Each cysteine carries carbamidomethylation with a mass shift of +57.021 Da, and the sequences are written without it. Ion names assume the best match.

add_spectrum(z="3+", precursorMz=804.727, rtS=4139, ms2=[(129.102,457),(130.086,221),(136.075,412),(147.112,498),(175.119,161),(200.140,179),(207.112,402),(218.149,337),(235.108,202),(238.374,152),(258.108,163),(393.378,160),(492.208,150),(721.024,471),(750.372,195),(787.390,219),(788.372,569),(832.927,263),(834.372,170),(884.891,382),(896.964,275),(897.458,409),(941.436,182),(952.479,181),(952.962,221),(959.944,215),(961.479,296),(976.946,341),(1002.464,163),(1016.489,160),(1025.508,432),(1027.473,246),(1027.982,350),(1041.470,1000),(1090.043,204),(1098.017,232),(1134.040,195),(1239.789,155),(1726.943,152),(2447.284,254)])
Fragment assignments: y1 +K (147.112), y2 +A (218.149), y18++ (832.927), y20++ +GA (896.964), y22++ +EQ (1025.508), y24+++ +AQ (750.372), b2 +YA (235.108), b4 +QE (492.208), y1-H2O (129.102), y1-NH3 (130.086), y2-H2O (200.140), y21-NH3++ (952.479), a2 (207.112), immonium Y (136.075)
ID: YAQEQGAGAGGVLGAIGETIAEIAK and a calcium ion in place of two protons (+37.947 Da), position not fixed by the fragments, 40%
Measured neutral mass: 2411.159 Da

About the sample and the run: Experimental condition: organism: Brassica napus; material: rapeseed protein isolate; extract: alkaline extraction, acid precipitation, soluble at pH 7.2, ultrafiltration 3 kDa. Proteins were subjected to digestion with trypsin. Spectra were recorded on Orbitrap Exploris 480 using HCD fragmentation.